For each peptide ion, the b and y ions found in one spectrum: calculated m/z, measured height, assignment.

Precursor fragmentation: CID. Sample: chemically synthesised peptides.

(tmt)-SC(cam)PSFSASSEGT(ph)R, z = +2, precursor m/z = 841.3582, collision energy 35
317.202 40 b1
356.133 10 y2
358.634 20 y6^2+
394.153 20 y7^2+
413.154 30 y3
477.233 190 b2
511.203 10 y9^2+
542.197 30 y4
554.719 20 y10^2+
574.286 30 b3
603.245 20 y11^2+
629.229 150 y5
661.318 100 b4
683.261 30 y12^2+
716.261 90 y6
787.298 210 y7
808.386 999 b5
874.330 40 y8
895.418 70 b6
966.455 130 b7
1021.399 50 y9
1053.487 70 b8
1108.431 80 y10
1140.519 50 b9
1205.483 100 y11
1269.562 260 b10
1326.583 40 b11
1365.514 50 y12
1507.597 30 b12

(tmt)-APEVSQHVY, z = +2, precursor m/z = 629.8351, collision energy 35
281.150 10 y2
301.207 30 b1
418.208 30 y3
489.764 999 b7^2+
527.303 50 b3
539.298 549 b8^2+
713.403 20 b5
732.367 10 y6
841.462 190 b6
958.463 20 y8
978.521 30 b7

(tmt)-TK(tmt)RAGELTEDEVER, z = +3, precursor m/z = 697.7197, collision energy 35
344.742 20 b2^2+
403.230 90 y3
422.792 40 b3^2+
458.311 10 b4^2+
486.821 30 b5^2+
495.741 10 y8^2+
532.273 320 y4
551.343 150 b6^2+
560.262 20 y9^2+
588.773 10 y10^2+
607.885 20 b7^2+
624.291 20 y11^2+
647.299 80 y5
658.409 30 b8^2+
722.930 120 b9^2+
776.342 10 y6
780.443 999 b10^2+
844.965 330 b11^2+
877.390 30 y7
880.971 60 y13^2+
894.499 120 b12^2+
915.614 10 b4
959.020 539 b13^2+
972.635 10 b5
990.474 50 y8
1247.575 20 y11

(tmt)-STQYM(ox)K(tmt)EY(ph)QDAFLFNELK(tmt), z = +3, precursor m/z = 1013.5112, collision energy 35
376.276 30 y1
489.360 40 y2
546.308 10 b3
618.402 20 y3
671.857 20 b7^2+
709.372 10 b4
732.445 50 y4
793.372 10 b8^2+
857.402 10 b9^2+
879.514 90 y5
914.915 170 b10^2+
950.434 50 b11^2+
992.598 999 y6
1023.968 20 b12^2+
1080.510 70 b13^2+
1092.063 20 y13^2+
1139.666 40 y7
1154.044 20 b14^2+
1165.581 10 y14^2+
1210.703 140 y8
1275.587 20 b16^2+
1325.730 10 y9
1332.129 30 b17^2+
1361.666 20 y17^2+

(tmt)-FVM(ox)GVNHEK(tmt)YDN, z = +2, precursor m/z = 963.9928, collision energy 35
377.239 83 b1
476.307 125 b2
623.342 42 b3
758.921 208 b9^2+
768.409 125 y4
775.877 42 y11^2+
779.432 83 b5
840.453 166 b10^2+
893.475 83 b6
897.452 999 y5
897.966 666 b11^2+
1030.534 42 b7
1034.510 83 y6
1148.553 125 y7
1159.577 125 b8
1304.643 125 y9
1451.679 42 y10